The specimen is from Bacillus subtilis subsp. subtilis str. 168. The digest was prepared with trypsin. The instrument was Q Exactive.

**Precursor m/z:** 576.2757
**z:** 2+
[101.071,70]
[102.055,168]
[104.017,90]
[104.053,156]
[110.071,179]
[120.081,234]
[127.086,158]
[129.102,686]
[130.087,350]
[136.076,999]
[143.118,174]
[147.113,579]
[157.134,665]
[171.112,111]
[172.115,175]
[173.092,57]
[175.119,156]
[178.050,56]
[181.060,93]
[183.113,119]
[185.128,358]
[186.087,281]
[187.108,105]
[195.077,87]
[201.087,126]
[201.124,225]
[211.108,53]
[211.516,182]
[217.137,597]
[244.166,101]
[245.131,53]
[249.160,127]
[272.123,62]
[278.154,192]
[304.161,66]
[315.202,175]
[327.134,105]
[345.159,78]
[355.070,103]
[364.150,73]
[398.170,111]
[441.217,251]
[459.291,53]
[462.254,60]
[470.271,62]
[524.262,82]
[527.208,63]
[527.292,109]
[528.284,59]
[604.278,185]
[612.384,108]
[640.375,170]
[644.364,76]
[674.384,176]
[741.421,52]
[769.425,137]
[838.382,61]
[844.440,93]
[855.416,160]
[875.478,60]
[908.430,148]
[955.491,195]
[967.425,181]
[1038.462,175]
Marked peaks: y1 +K at 147.113 | y2 +M at 278.154 | y3 +Y at 441.217 | y4 +Y at 604.278 | y6 +AY at 838.382 | y7 +E at 967.425 | y8 +A at 1038.462 | b2 +IA at 185.128 | y1-18 at 129.102 | y1-17 at 130.087 | a2 at 157.134 | int AEA at 272.123 | int EAY at 364.150 | int AYY at 398.170 | imm(E) at 102.055 | imm(M) at 104.053 | imm(Y) at 136.076
Leading candidate: IAEAYYYMK
Confidence: 99%
Chemical formula: C55H78N10O15S; Error: -0.0 ppm; Organism: Bacillus subtilis; Measured neutral mass: 1150.537 Da; Order not fixed by the main ion series: A4-Y5